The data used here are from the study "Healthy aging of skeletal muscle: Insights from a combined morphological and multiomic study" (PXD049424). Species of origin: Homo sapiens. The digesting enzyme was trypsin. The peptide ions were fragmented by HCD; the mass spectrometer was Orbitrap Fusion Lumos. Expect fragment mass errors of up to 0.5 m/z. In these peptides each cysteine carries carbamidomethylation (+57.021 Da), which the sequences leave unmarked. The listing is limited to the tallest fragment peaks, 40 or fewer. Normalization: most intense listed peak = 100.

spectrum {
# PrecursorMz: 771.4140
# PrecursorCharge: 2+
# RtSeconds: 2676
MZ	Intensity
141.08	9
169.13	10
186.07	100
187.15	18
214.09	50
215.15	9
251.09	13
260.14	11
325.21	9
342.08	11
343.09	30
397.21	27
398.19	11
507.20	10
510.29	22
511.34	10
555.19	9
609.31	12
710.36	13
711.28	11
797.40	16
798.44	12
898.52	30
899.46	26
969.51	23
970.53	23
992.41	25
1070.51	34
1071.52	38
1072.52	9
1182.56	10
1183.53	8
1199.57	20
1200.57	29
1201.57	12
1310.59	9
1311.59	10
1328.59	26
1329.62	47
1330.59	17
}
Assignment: NVEETATSTVLHIK (prob. 99%)
Mods: none; Chemical formula: C66H112N18O24; Calculated monoisotopic mass: 1540.8097 Da; Error: +2.4 ppm; Explained intensity: 58%; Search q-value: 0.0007; Protein: Titin (TTN, Q8WZ42); Position in protein: 25286-25299; Residues whose order the peaks leave open: N1-V2, I13-K14
Ion assignments:
186.07,a_2
214.09,b_2
1070.51,y_10
898.52,y_8
343.09,b_3
397.21,y_3
1328.59,y_12
969.51,y_9
510.29,y_4
1199.57,y_11
797.40,y_7
710.36,y_6
609.31,y_5
260.14,y_2
1311.59,y_12-NH3
1182.56,y_11-NH3
511.34,y_4 isotope
1310.59,y_12-H2O
325.21,b_3-H2O
555.19,b_5-H2O
1183.53,y_11-NH3 isotope